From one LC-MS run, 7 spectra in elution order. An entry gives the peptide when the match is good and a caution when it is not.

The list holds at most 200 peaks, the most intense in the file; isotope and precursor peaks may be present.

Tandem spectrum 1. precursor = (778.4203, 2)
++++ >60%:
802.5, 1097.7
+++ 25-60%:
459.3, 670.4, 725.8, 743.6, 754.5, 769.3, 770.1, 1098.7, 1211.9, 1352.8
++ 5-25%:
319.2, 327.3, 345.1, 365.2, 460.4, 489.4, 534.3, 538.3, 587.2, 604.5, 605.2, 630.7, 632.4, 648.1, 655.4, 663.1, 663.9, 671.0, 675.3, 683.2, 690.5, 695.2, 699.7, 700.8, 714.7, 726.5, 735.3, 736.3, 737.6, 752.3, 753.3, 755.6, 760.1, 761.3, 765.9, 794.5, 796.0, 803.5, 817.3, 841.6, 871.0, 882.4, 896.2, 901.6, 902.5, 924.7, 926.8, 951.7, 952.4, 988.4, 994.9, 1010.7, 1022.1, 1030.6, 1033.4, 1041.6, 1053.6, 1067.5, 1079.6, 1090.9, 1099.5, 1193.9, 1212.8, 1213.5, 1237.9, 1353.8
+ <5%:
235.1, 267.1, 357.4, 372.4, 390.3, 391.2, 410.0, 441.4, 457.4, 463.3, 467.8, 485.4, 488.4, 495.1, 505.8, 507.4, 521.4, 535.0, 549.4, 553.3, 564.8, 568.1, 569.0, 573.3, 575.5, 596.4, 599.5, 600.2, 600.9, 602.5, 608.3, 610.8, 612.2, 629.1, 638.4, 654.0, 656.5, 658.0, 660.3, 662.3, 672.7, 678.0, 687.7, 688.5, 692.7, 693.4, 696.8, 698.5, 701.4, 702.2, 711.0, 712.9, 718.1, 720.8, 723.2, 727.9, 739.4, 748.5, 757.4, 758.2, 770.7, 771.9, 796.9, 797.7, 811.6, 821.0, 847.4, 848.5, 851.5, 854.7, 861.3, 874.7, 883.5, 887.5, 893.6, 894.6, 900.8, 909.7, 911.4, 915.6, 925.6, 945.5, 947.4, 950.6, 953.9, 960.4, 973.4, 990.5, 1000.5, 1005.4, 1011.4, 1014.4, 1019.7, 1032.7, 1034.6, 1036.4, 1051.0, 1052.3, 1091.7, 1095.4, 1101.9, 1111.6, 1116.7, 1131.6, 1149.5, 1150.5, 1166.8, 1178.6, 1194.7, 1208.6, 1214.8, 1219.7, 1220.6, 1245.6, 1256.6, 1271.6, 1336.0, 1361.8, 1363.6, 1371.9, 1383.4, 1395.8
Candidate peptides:
* SEKNPVVGIELAN(+0.98)GK | 98%
Monoisotopic mass: 1554.8253 Da | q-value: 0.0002
Labelled peaks: 1097.7 y11, 802.5 y8, 1098.7 y11 isotope, 754.5 b7, 1211.9 y12, 459.3 b4, 769.3 parent-H2O++, 1352.8 b13, 670.4 y13++, 901.6 y9, 755.6 b7 isotope, 924.7 b9, 803.5 y8 isotope, 1353.8 b13 isotope, 1079.6 y11-H2O, 632.4 y6, 1237.9 b12, 1212.8 y12 isotope, 655.4 b6, 1053.6 b10, 319.2 y3, 538.3 b5-H2O, 327.3 b3-H2O, 794.5 b8-NH3, 902.5 y9 isotope, 460.4 b4 isotope, 638.4 b6-NH3, 485.4 y5-H2O, 441.4 b4-H2O, 656.5 b6 isotope, 925.6 b9 isotope, 1166.8 b11, 390.3 y4

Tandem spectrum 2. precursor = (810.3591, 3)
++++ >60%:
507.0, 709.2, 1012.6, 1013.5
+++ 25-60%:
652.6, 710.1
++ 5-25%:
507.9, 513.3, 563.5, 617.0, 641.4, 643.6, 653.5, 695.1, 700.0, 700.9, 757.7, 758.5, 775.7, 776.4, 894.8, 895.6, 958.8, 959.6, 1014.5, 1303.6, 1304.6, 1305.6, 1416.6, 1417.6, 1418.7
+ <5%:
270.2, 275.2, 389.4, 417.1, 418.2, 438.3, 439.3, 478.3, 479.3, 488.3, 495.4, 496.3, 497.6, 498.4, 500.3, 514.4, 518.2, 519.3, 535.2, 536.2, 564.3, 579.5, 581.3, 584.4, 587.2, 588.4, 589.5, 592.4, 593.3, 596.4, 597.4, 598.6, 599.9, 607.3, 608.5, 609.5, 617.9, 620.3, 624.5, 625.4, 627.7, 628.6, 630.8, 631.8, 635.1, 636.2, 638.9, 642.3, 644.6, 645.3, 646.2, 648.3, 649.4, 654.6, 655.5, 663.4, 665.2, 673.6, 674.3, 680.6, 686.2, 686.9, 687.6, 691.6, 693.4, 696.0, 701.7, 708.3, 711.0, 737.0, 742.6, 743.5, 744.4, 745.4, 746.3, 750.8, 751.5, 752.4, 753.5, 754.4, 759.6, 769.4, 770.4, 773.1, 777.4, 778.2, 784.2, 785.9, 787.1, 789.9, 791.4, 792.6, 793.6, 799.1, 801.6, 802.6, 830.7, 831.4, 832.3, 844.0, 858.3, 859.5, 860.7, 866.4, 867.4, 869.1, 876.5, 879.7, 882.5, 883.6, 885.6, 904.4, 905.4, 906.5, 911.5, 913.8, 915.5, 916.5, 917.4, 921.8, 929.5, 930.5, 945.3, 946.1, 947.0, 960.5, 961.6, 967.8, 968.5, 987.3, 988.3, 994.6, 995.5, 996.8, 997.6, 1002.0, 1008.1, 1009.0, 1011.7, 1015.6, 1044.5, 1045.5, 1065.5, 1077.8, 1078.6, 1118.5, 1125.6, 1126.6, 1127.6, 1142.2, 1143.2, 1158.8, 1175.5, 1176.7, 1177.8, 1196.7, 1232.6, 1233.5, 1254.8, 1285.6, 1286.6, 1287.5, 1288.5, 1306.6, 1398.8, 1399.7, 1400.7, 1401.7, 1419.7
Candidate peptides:
* GQNNVQGAC(+57.02)DMGALPGDFTGYQK at M+1 | 30%
* GQNN(+0.98)VQGAC(+57.02)DMGALPGDFTGYQK | 25%
* GQN(+0.98)NVQGAC(+57.02)DMGALPGDFTGYQK | 20%
* GQNNVQ(+0.98)GAC(+57.02)DMGALPGDFTGYQK | 20%
Labelled peaks (best match): 1012.6 y9, 709.2 b14++, 1013.5 y9 isotope, 507.0 y9++, 652.6 b13++, 1417.6 b14 isotope, 1416.6 b14, 563.5 y10++, 1303.6 b13, 1304.6 b13 isotope, 894.8 y17++, 958.8 y18++ or b19-H2O++, 643.6 b13-H2O++, 700.0 b14-H2O++, 617.0 b12++, 641.4 b6, 513.3 b5, 769.4 b8, 1125.6 y10, 915.5 y8, 642.3 b6 isotope, 1126.6 y10 isotope, 916.5 y8 isotope, 770.4 b8 isotope, 995.5 y9-NH3, 514.4 b5 isotope, 743.5 y6, 588.4 b11++, 744.4 y6 isotope

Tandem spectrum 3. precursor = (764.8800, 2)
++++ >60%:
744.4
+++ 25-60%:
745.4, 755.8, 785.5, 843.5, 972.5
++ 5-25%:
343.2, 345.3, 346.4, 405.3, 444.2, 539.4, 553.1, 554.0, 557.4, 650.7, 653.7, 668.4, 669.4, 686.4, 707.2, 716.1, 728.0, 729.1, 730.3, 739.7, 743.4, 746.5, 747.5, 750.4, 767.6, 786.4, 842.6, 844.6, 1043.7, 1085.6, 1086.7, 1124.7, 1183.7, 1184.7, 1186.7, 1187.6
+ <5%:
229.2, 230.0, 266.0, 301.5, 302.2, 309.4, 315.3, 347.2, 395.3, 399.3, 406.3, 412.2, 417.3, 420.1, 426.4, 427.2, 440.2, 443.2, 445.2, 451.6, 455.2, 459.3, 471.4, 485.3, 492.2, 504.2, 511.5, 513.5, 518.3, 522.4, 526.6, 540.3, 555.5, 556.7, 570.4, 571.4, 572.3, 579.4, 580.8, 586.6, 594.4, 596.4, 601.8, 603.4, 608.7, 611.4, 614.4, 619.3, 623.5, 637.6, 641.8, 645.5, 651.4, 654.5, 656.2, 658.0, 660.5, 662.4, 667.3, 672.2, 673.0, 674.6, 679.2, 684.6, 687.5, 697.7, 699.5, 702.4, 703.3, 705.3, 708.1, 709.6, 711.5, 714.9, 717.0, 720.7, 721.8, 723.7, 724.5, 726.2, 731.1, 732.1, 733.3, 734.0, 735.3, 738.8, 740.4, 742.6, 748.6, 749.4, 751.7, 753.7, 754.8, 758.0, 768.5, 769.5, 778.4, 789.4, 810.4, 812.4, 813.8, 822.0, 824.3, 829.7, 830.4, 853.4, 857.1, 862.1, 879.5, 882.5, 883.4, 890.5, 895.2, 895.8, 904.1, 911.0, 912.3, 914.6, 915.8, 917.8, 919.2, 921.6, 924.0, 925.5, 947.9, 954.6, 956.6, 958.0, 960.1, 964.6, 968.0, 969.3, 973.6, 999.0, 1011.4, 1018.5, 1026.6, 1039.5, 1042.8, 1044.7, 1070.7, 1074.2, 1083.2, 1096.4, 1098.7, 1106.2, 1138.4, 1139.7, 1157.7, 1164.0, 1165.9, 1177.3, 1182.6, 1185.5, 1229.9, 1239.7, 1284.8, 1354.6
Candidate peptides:
* NDLTLEVPEIN(+0.98)DR | 95%
Monoisotopic mass: 1527.7417 Da | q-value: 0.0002
Labelled peaks: 744.4 y6, 785.5 b7, 755.8 parent-H2O++, 745.4 y6 isotope, 843.5 y7, 972.5 y8, 686.4 b6, 1186.7 y10, 1085.6 y9, 1187.6 y10 isotope, 767.6 b7-H2O, 539.4 b5-H2O, 669.4 b6-NH3, 650.7 y11++, 668.4 b6-H2O, 786.4 b7 isotope, 844.6 y7 isotope, 1124.7 b10, 405.3 y3, 1086.7 y9 isotope, 343.2 b3, 444.2 b4, 557.4 b5, 427.2 b4-NH3, 882.5 b8, 687.5 b6 isotope, 518.3 y4, 973.6 y8 isotope, 445.2 b4 isotope, 883.4 b8 isotope, 406.3 y3 isotope

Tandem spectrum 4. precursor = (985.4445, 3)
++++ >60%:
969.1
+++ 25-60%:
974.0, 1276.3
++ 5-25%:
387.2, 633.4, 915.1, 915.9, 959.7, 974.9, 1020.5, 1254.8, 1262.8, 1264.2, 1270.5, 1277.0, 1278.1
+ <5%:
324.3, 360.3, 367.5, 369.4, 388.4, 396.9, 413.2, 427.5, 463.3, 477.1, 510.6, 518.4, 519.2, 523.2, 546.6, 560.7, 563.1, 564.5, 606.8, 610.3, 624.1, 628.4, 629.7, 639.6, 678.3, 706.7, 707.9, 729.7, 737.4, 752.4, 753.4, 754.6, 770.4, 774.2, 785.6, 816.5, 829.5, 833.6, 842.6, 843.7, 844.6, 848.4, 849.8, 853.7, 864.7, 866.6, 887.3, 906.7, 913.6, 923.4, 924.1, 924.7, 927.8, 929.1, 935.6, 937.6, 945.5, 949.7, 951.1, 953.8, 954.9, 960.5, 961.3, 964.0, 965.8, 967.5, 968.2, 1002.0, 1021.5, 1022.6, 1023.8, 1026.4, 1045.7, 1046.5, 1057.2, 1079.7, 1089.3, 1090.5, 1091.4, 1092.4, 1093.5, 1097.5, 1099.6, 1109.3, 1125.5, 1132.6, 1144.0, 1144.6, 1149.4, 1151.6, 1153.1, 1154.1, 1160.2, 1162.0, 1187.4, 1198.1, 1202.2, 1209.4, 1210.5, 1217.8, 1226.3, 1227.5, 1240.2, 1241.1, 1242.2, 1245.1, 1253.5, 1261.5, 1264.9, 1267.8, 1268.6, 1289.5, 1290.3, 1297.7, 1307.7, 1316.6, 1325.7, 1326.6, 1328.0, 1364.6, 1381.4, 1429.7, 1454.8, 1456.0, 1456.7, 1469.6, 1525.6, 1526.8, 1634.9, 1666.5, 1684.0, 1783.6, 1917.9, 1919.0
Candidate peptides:
* ELGLPEITDEEVEAGTYAN(+0.98)GSQDM(+15.99)PDR at M+1 | 45%
* ELGLPEITDEEVEAGTYANGSQDM(+15.99)PDR at M+2 | 20%
Labelled peaks (best match): 959.7 b18++, 387.2 y3, 1270.5 y11, 915.1 b17-H2O++, 1153.1 b22++, 1684.0 b16, 924.1 b17++, 1144.0 b22-H2O++, 1210.5 b23++, 1253.5 y11-NH3, 1525.6 b14, 1526.8 b14 isotope

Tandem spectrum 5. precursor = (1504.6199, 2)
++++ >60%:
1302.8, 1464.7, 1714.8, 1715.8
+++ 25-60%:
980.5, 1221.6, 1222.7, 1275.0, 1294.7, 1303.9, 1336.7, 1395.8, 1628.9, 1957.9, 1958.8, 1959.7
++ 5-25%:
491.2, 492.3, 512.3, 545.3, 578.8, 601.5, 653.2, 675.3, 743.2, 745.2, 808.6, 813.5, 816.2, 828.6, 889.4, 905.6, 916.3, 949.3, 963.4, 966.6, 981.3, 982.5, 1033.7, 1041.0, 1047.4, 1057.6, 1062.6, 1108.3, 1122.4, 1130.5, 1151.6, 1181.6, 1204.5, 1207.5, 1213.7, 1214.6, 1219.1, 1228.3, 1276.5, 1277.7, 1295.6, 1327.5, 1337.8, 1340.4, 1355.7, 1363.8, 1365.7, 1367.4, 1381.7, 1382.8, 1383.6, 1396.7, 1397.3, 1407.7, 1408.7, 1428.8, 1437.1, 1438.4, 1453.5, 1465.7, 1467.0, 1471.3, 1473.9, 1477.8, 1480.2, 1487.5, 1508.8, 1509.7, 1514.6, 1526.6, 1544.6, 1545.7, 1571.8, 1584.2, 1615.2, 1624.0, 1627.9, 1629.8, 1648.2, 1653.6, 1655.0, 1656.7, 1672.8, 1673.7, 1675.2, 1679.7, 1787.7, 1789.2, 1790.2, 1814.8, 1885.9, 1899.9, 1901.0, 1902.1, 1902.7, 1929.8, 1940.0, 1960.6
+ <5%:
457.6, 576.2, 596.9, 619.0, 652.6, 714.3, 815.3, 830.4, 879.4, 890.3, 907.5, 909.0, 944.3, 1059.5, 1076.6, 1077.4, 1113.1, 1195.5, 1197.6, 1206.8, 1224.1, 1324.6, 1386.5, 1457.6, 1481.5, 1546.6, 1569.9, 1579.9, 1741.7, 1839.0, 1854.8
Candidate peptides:
* SMGEGPEYEAGWSYGADC(+57.02)GVN(+0.98)DLAAIC(+57.02)K | 85%
Monoisotopic mass: 3007.2310 Da | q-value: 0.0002
Labelled peaks: 1302.8 y24++, 1464.7 y14, 1714.8 y16, 1957.9 y18, 1336.7 y12, 1221.6 y11, 1395.8 y26++, 1294.7 b12, 1958.8 y18 isotope, 980.5 b9, 1222.7 y11 isotope, 1465.7 y14 isotope, 1381.7 b13, 1787.7 b17, 1627.9 y15, 1276.5 b12-H2O, 1902.1 y17 isotope, 1407.7 y13, 1672.8 b16, 905.6 y8, 981.3 b9 isotope, 1382.8 b13 isotope, 1277.7 b12-H2O isotope, 1901.0 y17, 1295.6 b12 isotope, 1204.5 y11-NH3, 545.3 y5-NH3, 963.4 b9-NH3, 1929.8 b18-H2O, 1526.6 b14-H2O, 1544.6 b14, 1545.7 b14 isotope, 1337.8 y12 isotope, 1940.0 y18-H2O, 1408.7 y13 isotope

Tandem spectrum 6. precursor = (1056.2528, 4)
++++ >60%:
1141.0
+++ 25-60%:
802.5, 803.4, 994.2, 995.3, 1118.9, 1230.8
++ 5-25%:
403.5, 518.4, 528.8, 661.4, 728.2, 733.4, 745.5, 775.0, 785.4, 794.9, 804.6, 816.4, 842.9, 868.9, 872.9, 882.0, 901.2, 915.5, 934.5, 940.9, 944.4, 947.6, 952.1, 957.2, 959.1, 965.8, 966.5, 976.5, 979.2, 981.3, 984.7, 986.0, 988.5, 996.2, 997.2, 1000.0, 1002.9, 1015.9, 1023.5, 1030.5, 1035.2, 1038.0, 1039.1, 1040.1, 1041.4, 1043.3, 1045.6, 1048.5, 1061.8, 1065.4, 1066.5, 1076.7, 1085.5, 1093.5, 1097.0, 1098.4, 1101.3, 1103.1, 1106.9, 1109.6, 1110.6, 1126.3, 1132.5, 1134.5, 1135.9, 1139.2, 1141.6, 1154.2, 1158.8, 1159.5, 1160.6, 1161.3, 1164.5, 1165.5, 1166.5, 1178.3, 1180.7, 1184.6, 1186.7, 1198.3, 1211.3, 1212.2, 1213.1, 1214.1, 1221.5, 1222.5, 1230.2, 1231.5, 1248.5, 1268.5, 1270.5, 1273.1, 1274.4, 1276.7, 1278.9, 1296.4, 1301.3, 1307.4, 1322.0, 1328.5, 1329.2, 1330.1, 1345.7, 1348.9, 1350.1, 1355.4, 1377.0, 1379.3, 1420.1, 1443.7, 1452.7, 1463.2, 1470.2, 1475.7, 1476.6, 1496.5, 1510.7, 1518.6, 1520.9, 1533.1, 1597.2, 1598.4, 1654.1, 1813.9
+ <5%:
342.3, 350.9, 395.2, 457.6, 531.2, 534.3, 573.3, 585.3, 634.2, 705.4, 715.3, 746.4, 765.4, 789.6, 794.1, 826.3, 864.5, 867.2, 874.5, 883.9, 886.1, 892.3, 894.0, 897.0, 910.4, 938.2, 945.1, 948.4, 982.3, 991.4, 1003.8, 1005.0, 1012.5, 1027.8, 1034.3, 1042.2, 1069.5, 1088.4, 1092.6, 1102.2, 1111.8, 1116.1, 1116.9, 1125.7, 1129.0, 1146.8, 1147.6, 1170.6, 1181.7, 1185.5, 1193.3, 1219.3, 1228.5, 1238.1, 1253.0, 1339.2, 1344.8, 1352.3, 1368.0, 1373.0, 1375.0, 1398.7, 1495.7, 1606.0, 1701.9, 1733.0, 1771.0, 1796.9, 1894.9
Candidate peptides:
* SLSTEFESNADGQEATLLDLIGEEDERIEN(+0.98)IGNVEDLR | 50%
* SLSTEFESN(+0.98)ADGQEATLLDLIGEEDERIENIGNVEDLR | 30%
* SLSTEFESNADGQEATLLDLIGEEDERIENIGNVEDLR at M+1 | 10%
Taxon: Eubacterium limosum
Labelled peaks (best match): 802.5 y7, 994.2 y17++, 803.4 y7 isotope, 1141.6 y10-H2O, 1061.8 b20++, 1221.5 b12-NH3 or y21++, 915.5 y8, 1211.3 b23++, 745.5 y6, 1164.5 b11-NH3, 1186.7 y32+++, 1076.7 y29+++, 518.4 b5, 1355.4 y24-H2O++, 1475.7 b27++, 785.4 y7-NH3, 1159.5 y10, 1030.5 y9, 1160.6 y10 isotope, 1495.7 b14, 746.4 y6 isotope

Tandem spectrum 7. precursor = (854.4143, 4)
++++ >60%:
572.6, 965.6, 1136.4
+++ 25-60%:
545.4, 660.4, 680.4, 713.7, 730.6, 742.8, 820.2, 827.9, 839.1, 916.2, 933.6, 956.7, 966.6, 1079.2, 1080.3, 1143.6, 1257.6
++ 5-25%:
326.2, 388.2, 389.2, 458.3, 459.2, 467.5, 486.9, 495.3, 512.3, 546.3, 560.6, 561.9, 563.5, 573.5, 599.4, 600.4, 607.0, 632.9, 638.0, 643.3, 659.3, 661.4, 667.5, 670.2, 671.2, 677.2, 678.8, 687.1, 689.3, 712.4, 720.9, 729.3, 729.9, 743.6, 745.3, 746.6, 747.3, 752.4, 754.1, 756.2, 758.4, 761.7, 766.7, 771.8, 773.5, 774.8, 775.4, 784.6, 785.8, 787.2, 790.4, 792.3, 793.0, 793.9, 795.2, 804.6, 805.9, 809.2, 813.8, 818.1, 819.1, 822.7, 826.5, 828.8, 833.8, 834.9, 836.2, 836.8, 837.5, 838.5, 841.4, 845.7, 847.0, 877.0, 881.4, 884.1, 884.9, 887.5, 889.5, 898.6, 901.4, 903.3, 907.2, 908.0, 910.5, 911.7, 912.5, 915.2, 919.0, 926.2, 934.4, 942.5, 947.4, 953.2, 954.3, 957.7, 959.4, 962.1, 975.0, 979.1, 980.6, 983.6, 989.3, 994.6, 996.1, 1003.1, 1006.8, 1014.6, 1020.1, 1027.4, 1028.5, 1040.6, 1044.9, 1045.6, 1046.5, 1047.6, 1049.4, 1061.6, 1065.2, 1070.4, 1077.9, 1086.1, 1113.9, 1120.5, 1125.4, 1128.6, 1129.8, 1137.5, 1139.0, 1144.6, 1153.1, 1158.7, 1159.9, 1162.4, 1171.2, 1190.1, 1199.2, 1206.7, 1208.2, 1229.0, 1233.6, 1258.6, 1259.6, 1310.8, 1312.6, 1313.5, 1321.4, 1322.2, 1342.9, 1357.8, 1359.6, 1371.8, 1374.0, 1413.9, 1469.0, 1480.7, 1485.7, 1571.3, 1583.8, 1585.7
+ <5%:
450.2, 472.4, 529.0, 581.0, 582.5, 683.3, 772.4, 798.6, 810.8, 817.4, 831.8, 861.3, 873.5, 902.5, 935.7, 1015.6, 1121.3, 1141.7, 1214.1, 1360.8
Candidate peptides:
* NELEIMEWLVNIVQDEVDTPLC(+57.02)IDSPDAR at M+1 | 65%
* NELEIMEWLVNIVQDEVDTPLC(+57.02)IDSPN(+0.98)AR at M+1 | 25%
Labelled peaks (best match): 572.6 y10++, 965.6 y17++, 1136.4 b19++, 660.4 y6, 1143.6 y10, 545.4 y5, 1079.2 y19++, 956.7 y17-H2O++, 680.4 y12++, 933.6 y8, 730.6 b6, 1257.6 b10, 916.2 y16++, 1046.5 y9, 599.4 b5, 1045.6 b8, 1158.7 b9, 458.3 y4, 1144.6 y10 isotope, 661.4 y6 isotope, 1321.4 b22++, 773.5 y7, 1258.6 b10 isotope, 1371.8 b11, 1159.9 b9 isotope, 546.3 y5 isotope, 1359.6 y12, 1128.6 y20++, 1047.6 y9 isotope, 1583.8 b13, 1360.8 y12 isotope

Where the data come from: Sample source (organism): Eubacterium limosum. Proteolytic enzyme: trypsin. Measured on Orbitrap Fusion. Fragments were measured at unit resolution, so match them within 0.5 m/z.